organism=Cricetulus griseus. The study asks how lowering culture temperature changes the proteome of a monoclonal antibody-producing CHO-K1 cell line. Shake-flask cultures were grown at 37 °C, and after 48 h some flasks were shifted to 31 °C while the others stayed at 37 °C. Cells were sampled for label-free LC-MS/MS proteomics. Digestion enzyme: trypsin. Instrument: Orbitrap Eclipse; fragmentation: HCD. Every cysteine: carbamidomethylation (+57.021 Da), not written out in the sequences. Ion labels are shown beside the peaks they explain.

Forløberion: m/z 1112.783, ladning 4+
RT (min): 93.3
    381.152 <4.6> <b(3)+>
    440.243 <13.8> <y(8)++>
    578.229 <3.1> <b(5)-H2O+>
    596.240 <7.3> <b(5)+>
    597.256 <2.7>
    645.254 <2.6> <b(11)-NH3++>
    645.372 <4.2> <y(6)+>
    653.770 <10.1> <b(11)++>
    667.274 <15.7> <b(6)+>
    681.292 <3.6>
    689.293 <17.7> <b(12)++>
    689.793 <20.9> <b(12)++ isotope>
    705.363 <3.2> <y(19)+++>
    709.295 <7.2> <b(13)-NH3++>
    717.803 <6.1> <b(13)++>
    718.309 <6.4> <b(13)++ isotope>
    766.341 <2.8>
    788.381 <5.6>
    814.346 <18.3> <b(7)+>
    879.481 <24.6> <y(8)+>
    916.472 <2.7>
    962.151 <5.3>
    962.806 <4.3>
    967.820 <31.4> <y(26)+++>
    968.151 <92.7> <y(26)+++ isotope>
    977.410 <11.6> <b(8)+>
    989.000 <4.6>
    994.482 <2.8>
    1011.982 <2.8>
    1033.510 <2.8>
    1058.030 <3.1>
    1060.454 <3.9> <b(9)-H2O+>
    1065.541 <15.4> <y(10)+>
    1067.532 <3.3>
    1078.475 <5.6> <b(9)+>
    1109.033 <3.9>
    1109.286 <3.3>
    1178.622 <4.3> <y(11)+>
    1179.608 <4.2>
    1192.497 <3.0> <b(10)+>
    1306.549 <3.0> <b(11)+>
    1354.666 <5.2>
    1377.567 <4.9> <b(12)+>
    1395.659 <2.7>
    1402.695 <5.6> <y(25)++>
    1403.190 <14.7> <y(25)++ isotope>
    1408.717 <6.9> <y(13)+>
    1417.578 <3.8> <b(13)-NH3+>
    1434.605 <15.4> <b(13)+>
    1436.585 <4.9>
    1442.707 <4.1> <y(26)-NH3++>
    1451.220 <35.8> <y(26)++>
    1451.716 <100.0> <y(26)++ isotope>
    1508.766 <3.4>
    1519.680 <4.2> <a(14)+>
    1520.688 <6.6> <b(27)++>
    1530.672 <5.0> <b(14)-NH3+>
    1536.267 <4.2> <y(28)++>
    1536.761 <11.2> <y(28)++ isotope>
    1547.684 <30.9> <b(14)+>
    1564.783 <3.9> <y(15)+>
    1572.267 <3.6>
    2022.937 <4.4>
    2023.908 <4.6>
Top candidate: (+42.01)-SHNSQAFYTNNAGLPPSYETIKEEYGVTELGEPHNSAVVR
Reliability: 90%
Could also be: none
Molecular formula: C195H291N53O67
Calculated monoisotopic mass: 4447.0993 Da